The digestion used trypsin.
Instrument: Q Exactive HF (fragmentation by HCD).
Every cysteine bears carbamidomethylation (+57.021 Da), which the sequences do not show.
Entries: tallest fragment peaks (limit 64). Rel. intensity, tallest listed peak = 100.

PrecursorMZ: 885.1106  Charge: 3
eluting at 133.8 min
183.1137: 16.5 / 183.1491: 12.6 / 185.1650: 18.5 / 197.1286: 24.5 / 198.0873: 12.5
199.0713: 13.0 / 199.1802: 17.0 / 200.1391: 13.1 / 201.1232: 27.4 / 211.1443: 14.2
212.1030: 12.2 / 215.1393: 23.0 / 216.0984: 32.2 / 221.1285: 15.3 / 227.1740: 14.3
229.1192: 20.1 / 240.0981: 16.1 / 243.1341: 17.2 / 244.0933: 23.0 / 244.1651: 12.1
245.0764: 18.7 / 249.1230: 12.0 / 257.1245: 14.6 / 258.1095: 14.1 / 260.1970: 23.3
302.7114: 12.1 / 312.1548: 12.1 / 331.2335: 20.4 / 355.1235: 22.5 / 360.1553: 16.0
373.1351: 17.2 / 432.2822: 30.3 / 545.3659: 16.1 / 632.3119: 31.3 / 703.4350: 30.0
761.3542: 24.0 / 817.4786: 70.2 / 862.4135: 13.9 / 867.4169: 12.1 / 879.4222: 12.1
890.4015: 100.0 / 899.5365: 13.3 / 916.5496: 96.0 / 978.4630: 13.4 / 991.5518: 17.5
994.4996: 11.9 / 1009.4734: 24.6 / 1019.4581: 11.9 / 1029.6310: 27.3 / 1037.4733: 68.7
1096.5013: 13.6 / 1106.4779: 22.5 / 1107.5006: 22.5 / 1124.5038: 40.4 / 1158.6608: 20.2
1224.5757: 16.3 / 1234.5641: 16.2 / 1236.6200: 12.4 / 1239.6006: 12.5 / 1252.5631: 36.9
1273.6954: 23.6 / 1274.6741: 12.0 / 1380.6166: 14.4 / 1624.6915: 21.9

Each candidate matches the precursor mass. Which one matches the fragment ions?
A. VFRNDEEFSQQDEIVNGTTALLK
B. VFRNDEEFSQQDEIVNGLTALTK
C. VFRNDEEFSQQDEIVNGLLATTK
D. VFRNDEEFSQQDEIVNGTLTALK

Candidate D.

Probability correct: 0.99
Fragment annotation:
internal TL-18	197.1286
internal SQ-18	198.0873
internal TL	215.1393
internal SQ	216.0984
internal EI	243.1341
internal QD	244.0933
internal DE	245.0764
internal QQ	257.1245
y(2)	260.1970
y(3)	331.2335
internal QDE-18	355.1235
internal QDE	373.1351
y(4)	432.2822
y(5)	545.3659
b(5)	632.3119
y(7)	703.4350
b(6)	761.3542
y(8)	817.4786
prec-17^3	879.4222
b(7)	890.4015
y(9)	916.5496
a(8)	1009.4734
b(8)-18	1019.4581
y(10)	1029.6310
b(8)	1037.4733
a(9)	1096.5013
b(9)-18	1106.4779
b(9)	1124.5038
y(11)	1158.6608
b(10)-18	1234.5641
b(10)	1252.5631
y(12)	1273.6954
b(11)	1380.6166
b(13)	1624.6915